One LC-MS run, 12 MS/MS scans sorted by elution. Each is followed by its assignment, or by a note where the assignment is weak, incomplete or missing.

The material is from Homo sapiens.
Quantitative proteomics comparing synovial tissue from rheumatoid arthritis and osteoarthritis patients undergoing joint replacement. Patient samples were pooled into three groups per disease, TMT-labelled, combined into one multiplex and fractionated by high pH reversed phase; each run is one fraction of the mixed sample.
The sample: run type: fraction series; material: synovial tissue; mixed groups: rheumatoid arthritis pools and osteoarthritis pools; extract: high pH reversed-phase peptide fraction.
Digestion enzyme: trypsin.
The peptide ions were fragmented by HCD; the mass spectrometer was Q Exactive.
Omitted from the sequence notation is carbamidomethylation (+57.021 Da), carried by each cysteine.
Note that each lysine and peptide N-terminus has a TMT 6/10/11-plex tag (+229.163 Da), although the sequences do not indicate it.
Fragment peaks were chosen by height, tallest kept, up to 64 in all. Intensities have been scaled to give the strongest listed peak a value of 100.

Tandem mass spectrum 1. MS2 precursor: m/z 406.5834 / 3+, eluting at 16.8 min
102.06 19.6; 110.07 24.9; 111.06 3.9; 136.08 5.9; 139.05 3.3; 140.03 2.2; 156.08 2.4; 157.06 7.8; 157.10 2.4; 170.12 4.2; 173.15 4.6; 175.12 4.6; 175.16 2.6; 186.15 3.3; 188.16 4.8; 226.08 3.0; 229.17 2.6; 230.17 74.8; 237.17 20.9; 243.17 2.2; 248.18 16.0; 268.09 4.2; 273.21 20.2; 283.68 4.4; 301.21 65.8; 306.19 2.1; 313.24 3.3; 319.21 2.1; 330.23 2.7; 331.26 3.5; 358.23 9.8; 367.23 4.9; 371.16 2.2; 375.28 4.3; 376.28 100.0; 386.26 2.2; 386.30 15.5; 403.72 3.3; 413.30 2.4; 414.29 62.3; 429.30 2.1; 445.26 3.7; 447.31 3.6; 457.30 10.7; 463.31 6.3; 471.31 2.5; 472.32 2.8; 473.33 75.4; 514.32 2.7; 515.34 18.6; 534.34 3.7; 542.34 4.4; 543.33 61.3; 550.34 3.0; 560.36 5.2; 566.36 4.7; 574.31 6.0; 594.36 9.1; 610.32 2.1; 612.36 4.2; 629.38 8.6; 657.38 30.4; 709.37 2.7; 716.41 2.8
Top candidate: ALENSPK at M+1, very high
PTMs: only the fixed ones
Measured neutral mass: 1216.728 Da (M+1 peak)
Peak assignments: 376.28 -> y1, 473.33 -> y2, 237.17 -> y2²⁺, 560.36 -> y3, 301.21 -> b1, 414.29 -> b2, 543.33 -> b3, 657.38 -> b4, 273.21 -> a1, 386.30 -> a2, 515.34 -> a3, 629.38 -> a4, 102.06 -> imm E, 230.17 -> whole tag

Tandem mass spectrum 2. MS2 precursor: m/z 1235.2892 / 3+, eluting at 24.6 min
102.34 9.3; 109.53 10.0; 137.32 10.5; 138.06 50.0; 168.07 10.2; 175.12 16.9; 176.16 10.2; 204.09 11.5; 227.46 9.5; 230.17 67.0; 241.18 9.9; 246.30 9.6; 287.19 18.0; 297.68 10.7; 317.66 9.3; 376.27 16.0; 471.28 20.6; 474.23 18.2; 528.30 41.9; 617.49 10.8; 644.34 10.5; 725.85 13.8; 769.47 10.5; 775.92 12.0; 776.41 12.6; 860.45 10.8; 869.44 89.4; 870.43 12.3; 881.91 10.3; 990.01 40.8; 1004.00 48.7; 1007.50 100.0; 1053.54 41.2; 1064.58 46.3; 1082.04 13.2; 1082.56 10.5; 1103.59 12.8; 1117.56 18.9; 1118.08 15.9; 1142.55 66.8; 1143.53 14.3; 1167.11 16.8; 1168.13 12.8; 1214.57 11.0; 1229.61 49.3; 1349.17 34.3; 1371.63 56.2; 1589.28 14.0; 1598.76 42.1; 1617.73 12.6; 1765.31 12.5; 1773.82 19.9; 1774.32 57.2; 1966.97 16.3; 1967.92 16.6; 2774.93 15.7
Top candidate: unidentified
Measured neutral mass: 3702.846 Da

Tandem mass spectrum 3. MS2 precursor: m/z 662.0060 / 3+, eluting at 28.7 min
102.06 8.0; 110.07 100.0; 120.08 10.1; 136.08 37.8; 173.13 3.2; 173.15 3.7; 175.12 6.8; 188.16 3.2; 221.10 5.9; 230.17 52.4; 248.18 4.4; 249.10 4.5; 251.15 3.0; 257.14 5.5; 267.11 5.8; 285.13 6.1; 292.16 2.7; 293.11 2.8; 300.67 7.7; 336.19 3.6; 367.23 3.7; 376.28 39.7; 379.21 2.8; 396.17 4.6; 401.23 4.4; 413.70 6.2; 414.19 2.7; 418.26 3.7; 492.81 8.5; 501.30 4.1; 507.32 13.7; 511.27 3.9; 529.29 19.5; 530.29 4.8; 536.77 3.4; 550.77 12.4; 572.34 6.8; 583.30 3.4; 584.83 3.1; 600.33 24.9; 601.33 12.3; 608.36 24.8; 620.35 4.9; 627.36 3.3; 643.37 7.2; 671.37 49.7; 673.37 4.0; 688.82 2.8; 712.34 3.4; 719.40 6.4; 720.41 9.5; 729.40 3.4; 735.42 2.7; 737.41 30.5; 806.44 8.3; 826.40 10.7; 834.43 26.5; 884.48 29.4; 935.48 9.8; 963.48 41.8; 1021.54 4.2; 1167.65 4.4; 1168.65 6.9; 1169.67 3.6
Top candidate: GNQAAYEHFETMK, very high
PTMs: only the fixed ones
Error: +1.8 ppm
Measured neutral mass: 1982.996 Da
Peak assignments: 376.28 -> y1, 507.32 -> y2, 608.36 -> y3, 737.41 -> y4, 884.48 -> y5, 1021.54 -> y6, 511.27 -> y6²⁺, 401.23 -> b2, 529.29 -> b3, 600.33 -> b4, 671.37 -> b5, 834.43 -> b6, 963.48 -> b7, 550.77 -> b8²⁺, 688.82 -> b10²⁺, 719.40 -> y4-H2O, 583.30 -> b4-NH3, 501.30 -> a3, 572.34 -> a4, 643.37 -> a5, 806.44 -> a6, 935.48 -> a7, 249.10 -> int EH-H2O, 257.14 -> int HF-CO, 267.11 -> int EH, 285.13 -> int HF, 293.11 -> int YE, 102.06 -> imm E, 110.07 -> imm H, 120.08 -> imm F, 136.08 -> imm Y, 230.17 -> whole tag

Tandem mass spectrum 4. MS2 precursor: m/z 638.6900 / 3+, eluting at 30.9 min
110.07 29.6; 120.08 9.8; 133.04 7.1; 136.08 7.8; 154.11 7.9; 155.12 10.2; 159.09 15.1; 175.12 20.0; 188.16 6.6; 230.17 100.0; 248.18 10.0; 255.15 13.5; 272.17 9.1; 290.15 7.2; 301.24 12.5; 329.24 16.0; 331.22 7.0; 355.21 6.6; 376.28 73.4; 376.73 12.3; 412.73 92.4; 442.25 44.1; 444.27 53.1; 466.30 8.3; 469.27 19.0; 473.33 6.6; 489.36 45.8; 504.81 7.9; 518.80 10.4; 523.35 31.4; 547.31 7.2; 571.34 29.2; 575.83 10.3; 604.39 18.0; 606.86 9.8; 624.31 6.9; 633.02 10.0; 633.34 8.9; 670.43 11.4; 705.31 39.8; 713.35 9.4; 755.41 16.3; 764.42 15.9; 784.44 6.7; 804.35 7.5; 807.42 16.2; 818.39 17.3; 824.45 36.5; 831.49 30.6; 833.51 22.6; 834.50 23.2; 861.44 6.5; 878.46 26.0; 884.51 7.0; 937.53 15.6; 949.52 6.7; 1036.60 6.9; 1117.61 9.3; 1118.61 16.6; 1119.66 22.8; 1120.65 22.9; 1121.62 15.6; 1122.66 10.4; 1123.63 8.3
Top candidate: PRPEDIVNCDLK, very high
PTMs: only the fixed ones
Error: +1.8 ppm
Measured neutral mass: 1913.048 Da
Peak assignments: 376.28 -> y1, 489.36 -> y2, 604.39 -> y3, 764.42 -> y4, 878.46 -> y5, 355.21 -> b4²⁺, 824.45 -> b5, 412.73 -> b5²⁺, 937.53 -> b6, 469.27 -> b6²⁺, 1036.60 -> b7, 518.80 -> b7²⁺, 575.83 -> b8²⁺, 713.35 -> b10²⁺, 861.44 -> y5-NH3, 466.30 -> b2-NH3, 807.42 -> b5-NH3, 633.02 -> precursor-NH3³⁺, 133.04 -> imm C(cam), 230.17 -> whole tag

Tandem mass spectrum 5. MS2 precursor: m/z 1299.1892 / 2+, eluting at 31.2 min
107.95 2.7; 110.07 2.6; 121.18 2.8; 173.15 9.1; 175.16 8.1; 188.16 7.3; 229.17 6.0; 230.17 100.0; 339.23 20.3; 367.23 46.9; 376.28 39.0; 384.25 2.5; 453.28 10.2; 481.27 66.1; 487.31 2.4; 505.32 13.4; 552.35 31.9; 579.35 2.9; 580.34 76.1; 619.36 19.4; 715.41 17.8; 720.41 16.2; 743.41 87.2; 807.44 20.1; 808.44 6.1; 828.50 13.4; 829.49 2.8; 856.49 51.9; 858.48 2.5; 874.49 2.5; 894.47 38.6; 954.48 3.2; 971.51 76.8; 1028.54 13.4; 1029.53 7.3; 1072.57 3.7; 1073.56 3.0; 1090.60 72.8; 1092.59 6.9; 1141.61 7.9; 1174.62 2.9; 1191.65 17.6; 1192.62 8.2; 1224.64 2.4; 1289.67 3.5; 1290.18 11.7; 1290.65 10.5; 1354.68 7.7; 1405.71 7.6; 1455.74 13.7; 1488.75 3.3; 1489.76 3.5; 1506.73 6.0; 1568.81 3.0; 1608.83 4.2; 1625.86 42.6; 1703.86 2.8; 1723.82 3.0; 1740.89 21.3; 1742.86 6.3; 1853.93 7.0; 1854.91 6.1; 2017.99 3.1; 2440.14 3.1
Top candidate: HNVYIN(+0.98)GITYTPVSSTNEK at M+1, high
PTMs: deamidation on N6
Measured neutral mass: 2596.364 Da (M+1 peak)
Peak assignments: 376.28 -> y1, 505.32 -> y2, 619.36 -> y3, 720.41 -> y4, 807.44 -> y5, 894.47 -> y6, 1090.60 -> y8, 1191.65 -> y9, 1625.86 -> y13, 1740.89 -> y14, 367.23 -> b1, 481.27 -> b2, 580.34 -> b3, 743.41 -> b4, 856.49 -> b5, 971.51 -> b6, 1028.54 -> b7, 487.31 -> y2-H2O, 1073.56 -> y8-NH3, 1174.62 -> y9-NH3, 1608.83 -> y13-NH3, 954.48 -> b6-NH3, 1489.76 -> b11-NH3, 339.23 -> a1, 453.28 -> a2, 552.35 -> a3, 715.41 -> a4, 828.50 -> a5, 1290.18 -> precursor-NH3²⁺, 110.07 -> imm H, 230.17 -> whole tag

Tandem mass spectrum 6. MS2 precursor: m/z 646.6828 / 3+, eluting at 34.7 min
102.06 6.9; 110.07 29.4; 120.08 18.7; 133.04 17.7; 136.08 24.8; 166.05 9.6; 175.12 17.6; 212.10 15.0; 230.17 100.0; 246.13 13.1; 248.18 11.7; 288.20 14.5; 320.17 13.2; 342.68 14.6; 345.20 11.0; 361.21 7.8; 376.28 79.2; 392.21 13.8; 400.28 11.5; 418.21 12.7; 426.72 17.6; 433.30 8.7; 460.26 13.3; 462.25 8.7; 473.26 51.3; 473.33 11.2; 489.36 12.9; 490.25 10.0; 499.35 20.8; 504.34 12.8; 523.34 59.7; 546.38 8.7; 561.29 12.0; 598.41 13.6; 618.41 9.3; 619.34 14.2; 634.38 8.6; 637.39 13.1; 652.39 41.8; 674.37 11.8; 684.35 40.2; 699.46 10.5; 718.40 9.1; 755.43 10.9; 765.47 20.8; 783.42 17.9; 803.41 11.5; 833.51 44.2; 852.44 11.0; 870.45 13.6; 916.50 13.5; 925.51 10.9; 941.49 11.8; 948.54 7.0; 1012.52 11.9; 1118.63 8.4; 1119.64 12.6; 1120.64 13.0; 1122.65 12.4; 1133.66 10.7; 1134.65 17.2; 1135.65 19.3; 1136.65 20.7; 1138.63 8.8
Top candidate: DQPNVSAACLEFK at M+1, very high
PTMs: only the fixed ones
Measured neutral mass: 1937.027 Da (M+1 peak)
Peak assignments: 376.28 -> y1, 523.34 -> y2, 652.39 -> y3, 765.47 -> y4, 925.51 -> y5, 345.20 -> b1, 473.26 -> b2, 684.35 -> b4, 783.42 -> b5, 870.45 -> b6, 941.49 -> b7, 1012.52 -> b8, 634.38 -> y3-H2O, 490.25 -> y6-NH3²⁺, 852.44 -> b6-H2O, 755.43 -> a5, 102.06 -> imm E, 120.08 -> imm F, 133.04 -> imm C(cam), 230.17 -> whole tag

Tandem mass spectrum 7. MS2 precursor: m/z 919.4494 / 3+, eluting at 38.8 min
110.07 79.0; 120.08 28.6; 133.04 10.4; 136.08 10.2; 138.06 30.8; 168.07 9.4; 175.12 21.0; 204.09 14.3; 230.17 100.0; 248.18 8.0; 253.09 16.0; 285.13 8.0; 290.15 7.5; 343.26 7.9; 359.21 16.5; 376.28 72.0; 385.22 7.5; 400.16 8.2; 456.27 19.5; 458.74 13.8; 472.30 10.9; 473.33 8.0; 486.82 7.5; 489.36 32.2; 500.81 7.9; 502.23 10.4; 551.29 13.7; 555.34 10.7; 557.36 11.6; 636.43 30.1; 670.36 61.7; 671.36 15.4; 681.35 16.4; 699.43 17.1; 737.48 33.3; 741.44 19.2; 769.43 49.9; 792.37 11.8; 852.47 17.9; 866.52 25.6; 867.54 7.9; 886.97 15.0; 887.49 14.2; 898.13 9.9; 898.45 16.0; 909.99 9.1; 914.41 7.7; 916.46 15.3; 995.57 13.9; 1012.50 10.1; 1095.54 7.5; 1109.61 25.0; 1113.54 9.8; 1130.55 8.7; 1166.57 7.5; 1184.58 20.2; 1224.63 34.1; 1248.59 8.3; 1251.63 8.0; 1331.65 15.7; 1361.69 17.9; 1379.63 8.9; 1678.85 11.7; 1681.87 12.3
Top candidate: PEVDVM(+15.99)CTAFHDNEETFLK, very high
PTMs: oxidation on M6
Error: +0.9 ppm
Measured neutral mass: 2755.326 Da
Peak assignments: 376.28 -> y1, 489.36 -> y2, 636.43 -> y3, 737.48 -> y4, 866.52 -> y5, 995.57 -> y6, 1109.61 -> y7, 1224.63 -> y8, 1361.69 -> y9, 681.35 -> y9²⁺, 456.27 -> b2, 555.34 -> b3, 670.36 -> b4, 769.43 -> b5, 916.46 -> b6, 1248.59 -> b9, 852.47 -> b6-CH4SO, 898.45 -> b6-H2O, 1012.50 -> b7-CH4SO, 1113.54 -> b8-CH4SO, 1184.58 -> b9-CH4SO, 1331.65 -> b10-CH4SO, 741.44 -> a5, 253.09 -> int HD, 285.13 -> int FH, 400.16 -> int FHD, 110.07 -> imm H, 120.08 -> imm F, 133.04 -> imm C(cam), 230.17 -> whole tag

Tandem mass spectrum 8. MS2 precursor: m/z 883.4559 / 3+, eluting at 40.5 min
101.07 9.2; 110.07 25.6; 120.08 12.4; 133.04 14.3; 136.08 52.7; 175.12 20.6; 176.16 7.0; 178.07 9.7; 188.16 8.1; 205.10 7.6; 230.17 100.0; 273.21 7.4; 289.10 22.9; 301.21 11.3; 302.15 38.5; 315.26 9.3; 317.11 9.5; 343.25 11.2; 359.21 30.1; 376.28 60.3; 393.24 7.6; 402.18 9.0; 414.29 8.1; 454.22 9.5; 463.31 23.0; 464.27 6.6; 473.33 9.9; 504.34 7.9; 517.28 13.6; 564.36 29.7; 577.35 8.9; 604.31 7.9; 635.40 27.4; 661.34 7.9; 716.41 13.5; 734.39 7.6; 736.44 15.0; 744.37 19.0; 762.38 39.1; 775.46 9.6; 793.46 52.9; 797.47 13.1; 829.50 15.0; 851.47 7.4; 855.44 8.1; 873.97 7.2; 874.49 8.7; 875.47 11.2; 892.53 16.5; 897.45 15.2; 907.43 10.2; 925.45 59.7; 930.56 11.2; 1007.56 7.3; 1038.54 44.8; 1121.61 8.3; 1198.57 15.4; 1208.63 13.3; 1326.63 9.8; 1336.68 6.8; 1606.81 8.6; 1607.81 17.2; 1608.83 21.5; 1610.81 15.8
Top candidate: ATDSGTYICQLSNDVGTATSK at M+1, high
PTMs: only the fixed ones
Measured neutral mass: 2647.346 Da (M+1 peak)
Peak assignments: 376.28 -> y1, 463.31 -> y2, 564.36 -> y3, 635.40 -> y4, 736.44 -> y5, 793.46 -> y6, 892.53 -> y7, 1007.56 -> y8, 1121.61 -> y9, 1208.63 -> y10, 301.21 -> b1, 517.28 -> b3, 604.31 -> b4, 661.34 -> b5, 762.38 -> b6, 925.45 -> b7, 1038.54 -> b8, 1198.57 -> b9, 1326.63 -> b10, 775.46 -> y6-H2O, 744.37 -> b6-H2O, 907.43 -> b7-H2O, 273.21 -> a1, 734.39 -> a6, 897.45 -> a7, 289.10 -> int CQ, 317.11 -> int SND, 402.18 -> int ICQ, 101.07 -> imm Q, 133.04 -> imm C(cam), 136.08 -> imm Y, 230.17 -> whole tag

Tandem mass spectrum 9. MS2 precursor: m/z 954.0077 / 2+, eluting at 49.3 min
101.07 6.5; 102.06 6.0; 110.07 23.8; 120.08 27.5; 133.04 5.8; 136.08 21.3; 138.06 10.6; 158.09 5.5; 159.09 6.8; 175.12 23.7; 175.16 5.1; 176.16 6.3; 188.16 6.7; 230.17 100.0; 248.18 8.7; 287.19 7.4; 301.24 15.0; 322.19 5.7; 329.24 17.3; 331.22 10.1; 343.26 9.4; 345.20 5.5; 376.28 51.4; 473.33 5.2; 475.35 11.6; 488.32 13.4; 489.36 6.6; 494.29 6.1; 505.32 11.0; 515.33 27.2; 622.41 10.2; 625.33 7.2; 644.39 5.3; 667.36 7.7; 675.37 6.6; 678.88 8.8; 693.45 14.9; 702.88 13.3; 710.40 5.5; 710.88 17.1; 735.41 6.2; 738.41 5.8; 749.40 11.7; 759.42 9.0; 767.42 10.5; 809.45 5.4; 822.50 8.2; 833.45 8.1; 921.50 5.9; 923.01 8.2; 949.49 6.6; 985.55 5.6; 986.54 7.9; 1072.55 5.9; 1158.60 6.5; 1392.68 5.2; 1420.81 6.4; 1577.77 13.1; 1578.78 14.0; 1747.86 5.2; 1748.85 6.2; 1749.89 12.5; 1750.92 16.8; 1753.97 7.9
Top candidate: GFSLDEATNLN(+0.98)GGLLR, low
Measured neutral mass: 1906.001 Da
Peak assignments: 175.12 -> y1, 515.33 -> y5, 1158.60 -> y11, 287.19 -> b1, 749.40 -> b5, 949.49 -> b7, 1392.68 -> b11, 158.09 -> y1-NH3, 921.50 -> a7, 102.06 -> imm E, 120.08 -> imm F, 230.17 -> whole tag

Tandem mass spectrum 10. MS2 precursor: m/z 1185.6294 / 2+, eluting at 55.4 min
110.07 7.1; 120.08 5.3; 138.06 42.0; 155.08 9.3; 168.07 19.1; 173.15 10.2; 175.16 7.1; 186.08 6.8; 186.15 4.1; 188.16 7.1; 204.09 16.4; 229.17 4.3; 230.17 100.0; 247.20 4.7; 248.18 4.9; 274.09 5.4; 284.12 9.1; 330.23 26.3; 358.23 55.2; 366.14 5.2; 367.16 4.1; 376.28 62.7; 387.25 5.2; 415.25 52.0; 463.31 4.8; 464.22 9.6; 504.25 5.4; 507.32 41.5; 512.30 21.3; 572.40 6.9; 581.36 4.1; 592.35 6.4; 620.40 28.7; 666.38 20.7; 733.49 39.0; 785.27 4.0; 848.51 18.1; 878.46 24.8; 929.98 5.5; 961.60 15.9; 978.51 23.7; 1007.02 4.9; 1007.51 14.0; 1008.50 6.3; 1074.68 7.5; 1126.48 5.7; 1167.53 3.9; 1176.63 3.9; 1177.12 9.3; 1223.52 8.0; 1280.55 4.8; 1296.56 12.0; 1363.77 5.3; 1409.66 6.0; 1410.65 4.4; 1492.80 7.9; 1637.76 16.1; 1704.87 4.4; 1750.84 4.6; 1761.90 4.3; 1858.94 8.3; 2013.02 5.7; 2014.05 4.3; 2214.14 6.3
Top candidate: QGPPGPDECEILDIIMK, very high
PTMs: only the fixed ones
Error: +2.8 ppm
Measured neutral mass: 2369.244 Da
Peak assignments: 376.28 -> y1, 507.32 -> y2, 620.40 -> y3, 733.49 -> y4, 848.51 -> y5, 961.60 -> y6, 1074.68 -> y7, 1363.77 -> y9, 1492.80 -> y10, 1704.87 -> y12, 1761.90 -> y13, 1858.94 -> y14, 929.98 -> y14²⁺, 978.51 -> y15²⁺, 2013.02 -> y16, 1007.02 -> y16²⁺, 358.23 -> b1, 415.25 -> b2, 512.30 -> b3, 666.38 -> b5, 878.46 -> b7, 1007.51 -> b8, 1167.53 -> b9, 1296.56 -> b10, 1409.66 -> b11, 1637.76 -> b13, 1750.84 -> b14, 330.23 -> a1, 387.25 -> a2, 1176.63 -> precursor-H2O²⁺, 1177.12 -> precursor-NH3²⁺, 155.08 -> int GP, 367.16 -> int PGPD, 230.17 -> whole tag

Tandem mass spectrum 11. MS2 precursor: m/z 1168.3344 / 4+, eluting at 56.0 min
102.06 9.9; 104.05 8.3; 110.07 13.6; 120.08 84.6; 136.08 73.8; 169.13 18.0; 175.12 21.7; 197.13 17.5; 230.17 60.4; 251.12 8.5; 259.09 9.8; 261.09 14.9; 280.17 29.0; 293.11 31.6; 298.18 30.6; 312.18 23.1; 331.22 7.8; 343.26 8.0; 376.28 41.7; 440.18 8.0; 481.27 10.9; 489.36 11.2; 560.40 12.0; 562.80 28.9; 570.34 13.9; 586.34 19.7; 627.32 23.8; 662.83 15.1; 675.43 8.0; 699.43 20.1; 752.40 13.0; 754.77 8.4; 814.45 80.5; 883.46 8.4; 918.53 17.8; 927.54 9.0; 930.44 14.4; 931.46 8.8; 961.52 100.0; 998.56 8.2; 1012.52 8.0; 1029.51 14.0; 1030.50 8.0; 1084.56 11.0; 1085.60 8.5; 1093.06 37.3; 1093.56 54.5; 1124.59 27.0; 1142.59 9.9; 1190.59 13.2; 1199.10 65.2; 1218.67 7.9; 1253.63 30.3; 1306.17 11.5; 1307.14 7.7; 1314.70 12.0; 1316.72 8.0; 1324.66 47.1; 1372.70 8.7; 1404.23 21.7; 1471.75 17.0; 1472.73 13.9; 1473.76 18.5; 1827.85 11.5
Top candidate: LNEIDFYEAFMEEPVTIPDKPNSEEEIVNFVEEHR at M+3, very high
PTMs: only the fixed ones
Measured neutral mass: 4669.308 Da (M+3 peak)
Peak assignments: 175.12 -> y1, 312.18 -> y2, 930.44 -> y7, 1029.51 -> y8, 1142.59 -> y9, 1827.85 -> y15, 1093.06 -> y16²⁺, 1199.10 -> y18²⁺, 1306.17 -> y20²⁺, 1404.23 -> y22²⁺, 343.26 -> b1, 586.34 -> b3, 699.43 -> b4, 814.45 -> b5, 961.52 -> b6, 1124.59 -> b7, 1253.63 -> b8, 1324.66 -> b9, 1471.75 -> b10, 562.80 -> y9-H2O²⁺, 627.32 -> y10-H2O²⁺, 1190.59 -> y18-NH3²⁺, 169.13 -> int PV-CO, 197.13 -> int PV, 259.09 -> int EE, 261.09 -> int ME, 280.17 -> int PVT-H2O, 293.11 -> int YE, 298.18 -> int PVT, 440.18 -> int FYE, 570.34 -> int PDK, 102.06 -> imm E, 104.05 -> imm M, 110.07 -> imm H, 120.08 -> imm F, 136.08 -> imm Y, 230.17 -> whole tag, 1093.56 -> y16²⁺ iso1

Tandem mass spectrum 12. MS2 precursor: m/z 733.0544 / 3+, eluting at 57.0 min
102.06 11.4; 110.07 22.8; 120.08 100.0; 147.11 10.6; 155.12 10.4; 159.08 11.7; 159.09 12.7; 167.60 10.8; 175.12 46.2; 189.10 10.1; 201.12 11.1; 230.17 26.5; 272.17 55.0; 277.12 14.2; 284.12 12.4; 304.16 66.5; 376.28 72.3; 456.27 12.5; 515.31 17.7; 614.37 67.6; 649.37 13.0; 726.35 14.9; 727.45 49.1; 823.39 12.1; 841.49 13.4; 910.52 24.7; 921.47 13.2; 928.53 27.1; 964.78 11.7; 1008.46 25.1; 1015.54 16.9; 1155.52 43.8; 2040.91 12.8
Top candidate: VGEVLNSIFFELEADER at M+1, very high
PTMs: only the fixed ones
Measured neutral mass: 2196.141 Da (M+1 peak)
Peak assignments: 175.12 -> y1, 304.16 -> y2, 1008.46 -> y8, 1155.52 -> y9, 515.31 -> b3, 614.37 -> b4, 727.45 -> b5, 841.49 -> b6, 928.53 -> b7, 726.35 -> y12-H2O²⁺, 910.52 -> b7-H2O, 201.12 -> int SI, 277.12 -> int FE, 102.06 -> imm E, 120.08 -> imm F, 230.17 -> whole tag